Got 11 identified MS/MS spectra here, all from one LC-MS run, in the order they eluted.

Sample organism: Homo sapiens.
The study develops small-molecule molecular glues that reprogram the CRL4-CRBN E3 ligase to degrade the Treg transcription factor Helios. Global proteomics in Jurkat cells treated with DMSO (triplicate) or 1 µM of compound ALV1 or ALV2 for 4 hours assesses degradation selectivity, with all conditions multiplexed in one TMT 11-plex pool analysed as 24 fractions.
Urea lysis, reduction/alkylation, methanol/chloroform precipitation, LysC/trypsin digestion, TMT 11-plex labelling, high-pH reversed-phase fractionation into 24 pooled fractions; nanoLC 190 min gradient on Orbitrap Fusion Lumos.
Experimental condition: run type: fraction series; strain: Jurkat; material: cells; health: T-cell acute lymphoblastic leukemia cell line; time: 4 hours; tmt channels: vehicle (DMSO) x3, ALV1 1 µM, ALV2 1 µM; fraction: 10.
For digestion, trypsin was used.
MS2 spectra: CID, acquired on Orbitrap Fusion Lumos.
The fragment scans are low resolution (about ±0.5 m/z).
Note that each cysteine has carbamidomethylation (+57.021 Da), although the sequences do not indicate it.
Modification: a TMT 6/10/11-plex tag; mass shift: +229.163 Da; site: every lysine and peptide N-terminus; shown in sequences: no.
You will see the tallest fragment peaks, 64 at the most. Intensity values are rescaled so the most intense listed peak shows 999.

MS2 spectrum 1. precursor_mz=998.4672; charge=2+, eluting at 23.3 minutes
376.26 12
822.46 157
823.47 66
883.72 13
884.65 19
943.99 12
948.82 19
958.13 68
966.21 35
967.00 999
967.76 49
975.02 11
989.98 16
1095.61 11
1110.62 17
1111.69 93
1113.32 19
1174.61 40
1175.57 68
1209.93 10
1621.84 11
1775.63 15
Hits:
  SSSSEDGSM(ox)GSFSEK	fairly high, 90%
Formula: C75[13C]8H132N18[15N]2O34S
Peak labels: 822.46 [b6], 823.47 [b6+i], 966.21 [b8], 1174.61 [y9]

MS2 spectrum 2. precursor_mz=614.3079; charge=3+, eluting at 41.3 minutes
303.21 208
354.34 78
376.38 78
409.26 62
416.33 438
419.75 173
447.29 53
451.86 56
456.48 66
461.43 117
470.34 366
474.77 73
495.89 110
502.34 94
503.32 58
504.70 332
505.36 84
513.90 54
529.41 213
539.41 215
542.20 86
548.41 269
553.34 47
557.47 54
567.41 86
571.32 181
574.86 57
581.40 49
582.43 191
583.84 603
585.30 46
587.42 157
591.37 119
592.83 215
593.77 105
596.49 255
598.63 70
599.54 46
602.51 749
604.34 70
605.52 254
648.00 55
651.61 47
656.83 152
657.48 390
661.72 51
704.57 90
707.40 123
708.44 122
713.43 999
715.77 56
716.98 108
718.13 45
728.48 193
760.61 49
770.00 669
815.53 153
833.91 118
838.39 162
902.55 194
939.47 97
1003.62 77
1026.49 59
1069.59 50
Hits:
  TM(ox)DNMTSSAQIIQR	fairly high, 95%
  TMDNM(ox)TSSAQIIQR	very low, 5%
Formula: C71[13C]4H130N21[15N]O27S2
Peak labels under the best match: 303.21 [y2], 416.33 [y3], 451.86 [y8²⁺], 470.34 [b6²⁺], 502.34 [y9²⁺], 504.70 [b7-H2O²⁺], 513.90 [b7²⁺], 529.41 [y4], 548.41 [b8-H2O²⁺], 557.47 [b8²⁺], 583.84 [b9-H2O²⁺], 592.83 [b9²⁺], 648.00 [b10-H2O²⁺], 656.83 [b10²⁺], 657.48 [y5], 704.57 [b11-H2O²⁺], 707.40 [b4], 713.43 [b11²⁺], 728.48 [y6], 770.00 [b12²⁺], 815.53 [y7], 833.91 [b13²⁺], 838.39 [b5], 902.55 [y8], 939.47 [b6], 1003.62 [y9], 1026.49 [b7]

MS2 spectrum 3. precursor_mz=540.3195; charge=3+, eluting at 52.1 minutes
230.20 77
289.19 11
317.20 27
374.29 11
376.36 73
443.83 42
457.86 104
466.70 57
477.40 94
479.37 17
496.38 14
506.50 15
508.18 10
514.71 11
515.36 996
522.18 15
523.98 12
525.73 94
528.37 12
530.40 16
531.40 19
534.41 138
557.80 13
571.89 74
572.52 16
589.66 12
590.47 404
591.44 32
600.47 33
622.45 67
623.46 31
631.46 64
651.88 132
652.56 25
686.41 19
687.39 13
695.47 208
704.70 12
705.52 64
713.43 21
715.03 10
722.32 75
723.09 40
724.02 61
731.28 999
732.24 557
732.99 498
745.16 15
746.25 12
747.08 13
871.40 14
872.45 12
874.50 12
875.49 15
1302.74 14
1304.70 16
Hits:
  SFSHRANLTK	high, 99%
Formula: C66[13C]8H121N19[15N]2O19
Peak labels: 317.20 [b1], 376.36 [y1], 466.70 [y6²⁺], 477.40 [y2], 515.36 [b7²⁺], 525.73 [y7-H2O²⁺], 571.89 [b8²⁺], 590.47 [y3], 591.44 [y3+i], 622.45 [b9²⁺], 651.88 [y9²⁺]

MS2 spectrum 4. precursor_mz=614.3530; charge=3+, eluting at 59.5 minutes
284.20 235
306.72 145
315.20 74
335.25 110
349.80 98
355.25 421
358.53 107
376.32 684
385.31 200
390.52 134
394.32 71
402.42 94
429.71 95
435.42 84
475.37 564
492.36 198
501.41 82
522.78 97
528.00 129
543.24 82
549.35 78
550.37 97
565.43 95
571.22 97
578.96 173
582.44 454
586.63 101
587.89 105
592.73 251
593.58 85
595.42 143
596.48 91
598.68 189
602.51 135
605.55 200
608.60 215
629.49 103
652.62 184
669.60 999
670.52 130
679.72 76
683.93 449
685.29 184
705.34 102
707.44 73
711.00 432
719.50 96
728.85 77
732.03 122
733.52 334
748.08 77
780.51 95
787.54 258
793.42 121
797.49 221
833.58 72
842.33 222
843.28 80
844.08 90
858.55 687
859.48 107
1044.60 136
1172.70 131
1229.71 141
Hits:
  SALQSAAWQGHVK	high, 99%
Formula: C77[13C]8H135N21[15N]2O22
Peak labels: 306.72 [y3²⁺], 315.20 [b4²⁺], 335.25 [y4²⁺], 376.32 [y1], 385.31 [b6-H2O²⁺], 394.32 [b6²⁺], 429.71 [b7²⁺], 475.37 [y2], 492.36 [y6²⁺], 501.41 [b3], 522.78 [b8²⁺], 528.00 [y7²⁺], 595.42 [y3-NH3], 608.60 [parent-H2O³⁺], 629.49 [b4], 669.60 [y4], 670.52 [y4+i], 683.93 [b11²⁺], 733.52 [b12²⁺], 780.51 [y5-NH3], 787.54 [b6], 797.49 [y5], 858.55 [b7], 859.48 [b7+i], 1044.60 [b8], 1172.70 [b9], 1229.71 [b10]

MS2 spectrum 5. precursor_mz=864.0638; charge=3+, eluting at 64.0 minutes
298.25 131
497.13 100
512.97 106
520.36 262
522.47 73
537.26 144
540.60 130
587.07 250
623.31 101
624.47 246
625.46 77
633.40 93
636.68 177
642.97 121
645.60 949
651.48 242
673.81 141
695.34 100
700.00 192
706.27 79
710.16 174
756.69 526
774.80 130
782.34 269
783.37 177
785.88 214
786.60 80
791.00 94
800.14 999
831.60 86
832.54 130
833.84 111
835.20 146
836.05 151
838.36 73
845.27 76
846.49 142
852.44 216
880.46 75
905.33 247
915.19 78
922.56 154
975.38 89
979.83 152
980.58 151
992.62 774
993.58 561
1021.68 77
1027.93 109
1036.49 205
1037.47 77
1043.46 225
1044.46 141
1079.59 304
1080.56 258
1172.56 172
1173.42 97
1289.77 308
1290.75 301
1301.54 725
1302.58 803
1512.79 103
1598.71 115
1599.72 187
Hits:
  CSDNSSYEEPLSPISASSSTSR	high, 99%
Formula: C102[13C]4H169N28[15N]O44S
Peak labels: 520.36 [y5-NH3], 522.47 [b7²⁺], 537.26 [y5], 540.60 [y11²⁺], 624.47 [y6], 625.46 [y6+i], 645.60 [y13²⁺], 651.48 [b9²⁺], 695.34 [y7], 700.00 [b10²⁺], 706.27 [b4], 710.16 [y14²⁺], 756.69 [b11²⁺], 774.80 [y15²⁺], 782.34 [y8], 783.37 [y8+i], 791.00 [b12-H2O²⁺], 800.14 [b12²⁺], 852.44 [a6], 880.46 [b6], 905.33 [b14²⁺], 992.62 [y10], 993.58 [y10+i], 1027.93 [b17²⁺], 1043.46 [b7], 1044.46 [b7+i], 1079.59 [y11], 1080.56 [y11+i], 1172.56 [b8], 1173.42 [b8+i], 1289.77 [y13], 1290.75 [y13+i], 1301.54 [b9], 1598.71 [b12]

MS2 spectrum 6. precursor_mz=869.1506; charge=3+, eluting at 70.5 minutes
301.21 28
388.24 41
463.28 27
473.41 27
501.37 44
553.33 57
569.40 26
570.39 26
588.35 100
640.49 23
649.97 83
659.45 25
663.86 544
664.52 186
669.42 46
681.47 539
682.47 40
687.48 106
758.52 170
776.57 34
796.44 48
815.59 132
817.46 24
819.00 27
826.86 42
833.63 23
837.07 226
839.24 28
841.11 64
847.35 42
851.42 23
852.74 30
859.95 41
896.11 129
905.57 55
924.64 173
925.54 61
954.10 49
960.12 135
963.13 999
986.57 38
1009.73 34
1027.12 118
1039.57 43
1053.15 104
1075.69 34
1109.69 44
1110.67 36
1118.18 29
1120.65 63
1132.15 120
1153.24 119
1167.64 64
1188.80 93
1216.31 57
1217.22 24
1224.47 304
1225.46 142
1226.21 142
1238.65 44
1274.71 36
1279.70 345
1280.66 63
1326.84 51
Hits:
  ASLSVAGPGKPQEEDQPLPAR	high, 99%
Formula: C108[13C]8H191N29[15N]2O36
Peak labels: 301.21 [b1], 388.24 [b2], 463.28 [y8²⁺], 473.41 [a3], 501.37 [b3], 553.33 [y5], 570.39 [b4-H2O], 588.35 [b4], 659.45 [a5], 663.86 [b10²⁺], 669.42 [b5-H2O], 681.47 [y6], 682.47 [y6+i], 687.48 [b5], 758.52 [b6], 776.57 [b12²⁺], 796.44 [y7], 815.59 [b7], 819.00 [y12²⁺], 841.11 [b13²⁺], 896.11 [y14²⁺], 905.57 [b14²⁺], 924.64 [y15²⁺], 954.10 [b15-H2O²⁺], 960.12 [y16²⁺], 963.13 [b15²⁺], 1009.73 [y17²⁺], 1027.12 [b16²⁺], 1053.15 [y18²⁺], 1075.69 [b17²⁺], 1109.69 [y19²⁺], 1132.15 [b18²⁺], 1153.24 [y20²⁺], 1216.31 [b20²⁺], 1279.70 [y11], 1280.66 [y11+i], 1326.84 [b10]

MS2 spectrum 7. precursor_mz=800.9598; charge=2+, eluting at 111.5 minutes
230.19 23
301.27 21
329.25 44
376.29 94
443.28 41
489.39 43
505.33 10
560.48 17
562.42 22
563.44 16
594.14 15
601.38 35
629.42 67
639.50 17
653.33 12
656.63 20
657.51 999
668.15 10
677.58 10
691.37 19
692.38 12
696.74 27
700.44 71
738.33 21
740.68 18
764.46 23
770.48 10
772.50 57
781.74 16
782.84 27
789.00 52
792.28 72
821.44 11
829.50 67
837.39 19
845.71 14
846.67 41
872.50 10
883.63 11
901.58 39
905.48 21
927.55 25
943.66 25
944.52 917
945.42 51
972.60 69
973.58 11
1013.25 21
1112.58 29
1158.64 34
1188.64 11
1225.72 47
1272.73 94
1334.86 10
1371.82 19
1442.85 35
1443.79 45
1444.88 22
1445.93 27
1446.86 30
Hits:
  VNWAEDPALK	high, 99%
Formula: C68[13C]8H119N15[15N]2O20
Peak labels: 301.27 [a1], 329.25 [b1], 376.29 [y1], 443.28 [b2], 489.39 [y2], 560.48 [y3], 601.38 [a3], 629.42 [b3], 657.51 [y4], 700.44 [b4], 772.50 [y5], 829.50 [b5], 901.58 [y6], 927.55 [b6-NH3], 944.52 [b6], 945.42 [b6+i], 972.60 [y7], 973.58 [y7+i], 1112.58 [b8], 1158.64 [y8], 1225.72 [b9], 1272.73 [y9]

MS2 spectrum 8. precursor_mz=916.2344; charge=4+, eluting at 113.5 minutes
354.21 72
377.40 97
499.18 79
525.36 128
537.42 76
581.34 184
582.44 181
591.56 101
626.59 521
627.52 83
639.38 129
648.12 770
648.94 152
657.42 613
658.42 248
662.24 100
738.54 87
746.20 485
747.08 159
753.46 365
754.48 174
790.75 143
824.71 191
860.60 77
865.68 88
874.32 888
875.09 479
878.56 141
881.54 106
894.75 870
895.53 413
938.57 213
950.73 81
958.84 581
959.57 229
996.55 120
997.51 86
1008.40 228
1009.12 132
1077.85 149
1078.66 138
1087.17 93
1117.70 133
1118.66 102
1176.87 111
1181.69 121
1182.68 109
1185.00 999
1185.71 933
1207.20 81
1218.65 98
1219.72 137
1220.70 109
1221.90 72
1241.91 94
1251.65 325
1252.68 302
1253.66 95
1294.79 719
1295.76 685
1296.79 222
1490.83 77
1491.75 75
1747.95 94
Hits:
  QTPTPPTTQLPQQVQPSLPAAPSADQPQQQPR	fairly high, 90%
Formula: C156[13C]4H258N45[15N]O52
Peak labels: 377.40 [y6²⁺], 499.18 [y8²⁺], 591.56 [b9²⁺], 626.59 [y11²⁺], 639.38 [b4-H2O or y5-NH3], 648.12 [b10²⁺], 657.42 [b4], 658.42 [b4+i], 746.20 [y14²⁺], 753.46 [y6], 824.71 [b13²⁺], 881.54 [y7], 894.75 [y17²⁺], 958.84 [y18²⁺], 996.55 [y8], 997.51 [y8+i], 1008.40 [y19²⁺], 1077.85 [b18-H2O²⁺], 1181.69 [b9], 1182.68 [b9+i], 1185.00 [y22²⁺], 1251.65 [y11], 1252.68 [y11+i], 1294.79 [b10], 1295.76 [b10+i], 1490.83 [y14], 1491.75 [y14+i]

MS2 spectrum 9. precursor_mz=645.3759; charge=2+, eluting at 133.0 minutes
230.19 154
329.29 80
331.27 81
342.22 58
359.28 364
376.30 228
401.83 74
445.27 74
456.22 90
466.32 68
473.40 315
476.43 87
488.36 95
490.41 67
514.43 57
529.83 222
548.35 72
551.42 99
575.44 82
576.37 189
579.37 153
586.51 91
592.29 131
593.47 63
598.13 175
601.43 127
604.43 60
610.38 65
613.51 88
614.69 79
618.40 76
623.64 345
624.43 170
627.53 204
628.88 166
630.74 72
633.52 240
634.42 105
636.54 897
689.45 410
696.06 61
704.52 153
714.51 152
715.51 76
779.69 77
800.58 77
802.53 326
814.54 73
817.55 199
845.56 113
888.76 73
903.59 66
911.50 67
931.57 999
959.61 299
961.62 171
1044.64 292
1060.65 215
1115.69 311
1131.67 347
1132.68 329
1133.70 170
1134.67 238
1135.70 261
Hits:
  TNMLLELAR	high, 99%
Formula: C53[13C]4H101N14[15N]O16S
Peak labels: 331.27 [b1], 342.22 [y3-NH3], 359.28 [y3], 445.27 [b2], 488.36 [y4], 548.35 [a3], 576.37 [b3], 601.43 [y5], 636.54 [parent-H2O²⁺], 689.45 [b4], 714.51 [y6], 715.51 [y6+i], 802.53 [b5], 845.56 [y7], 903.59 [a6], 931.57 [b6], 959.61 [y8], 1044.64 [b7], 1115.69 [b8]

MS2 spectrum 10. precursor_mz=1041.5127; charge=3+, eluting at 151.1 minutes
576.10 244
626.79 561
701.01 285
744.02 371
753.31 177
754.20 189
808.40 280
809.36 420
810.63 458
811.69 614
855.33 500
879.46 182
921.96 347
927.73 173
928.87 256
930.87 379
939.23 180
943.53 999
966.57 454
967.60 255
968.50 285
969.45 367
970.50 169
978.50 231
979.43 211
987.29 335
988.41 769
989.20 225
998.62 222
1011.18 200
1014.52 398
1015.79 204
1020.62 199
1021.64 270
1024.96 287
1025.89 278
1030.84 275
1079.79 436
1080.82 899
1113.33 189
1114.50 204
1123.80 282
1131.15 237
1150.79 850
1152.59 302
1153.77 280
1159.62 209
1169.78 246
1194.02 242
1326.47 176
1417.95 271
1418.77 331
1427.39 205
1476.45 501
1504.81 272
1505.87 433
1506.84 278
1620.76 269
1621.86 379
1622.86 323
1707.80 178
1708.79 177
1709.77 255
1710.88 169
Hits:
  GHTDNITSLTFSPDSGLIASASMDNSVR	fairly high, 90%
Formula: C128[13C]4H213N36[15N]O48S
Peak labels: 576.10 [y11²⁺ or b9-H2O²⁺], 754.20 [b5], 808.40 [y7], 810.63 [y16²⁺], 879.46 [y8], 927.73 [y18²⁺], 930.87 [b16²⁺], 966.57 [y9], 967.60 [y9+i], 968.50 [b7], 987.29 [b17²⁺], 1150.79 [y11], 1418.77 [y27²⁺]

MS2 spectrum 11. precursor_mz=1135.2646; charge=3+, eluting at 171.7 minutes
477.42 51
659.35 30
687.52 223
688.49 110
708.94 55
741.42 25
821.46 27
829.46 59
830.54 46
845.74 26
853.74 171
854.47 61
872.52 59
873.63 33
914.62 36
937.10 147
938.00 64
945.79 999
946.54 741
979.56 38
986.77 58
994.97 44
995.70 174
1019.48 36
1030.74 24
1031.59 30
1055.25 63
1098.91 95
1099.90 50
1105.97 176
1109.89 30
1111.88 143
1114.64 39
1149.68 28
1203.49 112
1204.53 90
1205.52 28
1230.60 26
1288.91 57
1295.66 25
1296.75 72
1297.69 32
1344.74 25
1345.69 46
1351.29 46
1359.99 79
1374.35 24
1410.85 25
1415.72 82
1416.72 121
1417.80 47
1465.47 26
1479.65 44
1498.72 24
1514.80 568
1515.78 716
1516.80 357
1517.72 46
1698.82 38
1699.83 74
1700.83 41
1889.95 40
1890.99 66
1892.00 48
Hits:
  MGQLGLGNQTDAVPSPAQIM(ox)YNGQPITK	fairly high, 90%
Formula: C142[13C]8H245N37[15N]2O46S2
Peak labels: 477.42 [y2], 659.35 [b4], 687.52 [y4], 688.49 [y4+i], 829.46 [b6], 853.74 [y13²⁺], 854.47 [y6-H2O], 872.52 [y6], 873.63 [y6+i], 945.79 [y15²⁺], 994.97 [y16²⁺], 1030.74 [y17²⁺], 1149.68 [y8], 1296.75 [y9], 1297.69 [y9+i], 1415.72 [b12], 1514.80 [b13 or b27²⁺], 1698.82 [b15], 1889.95 [y15]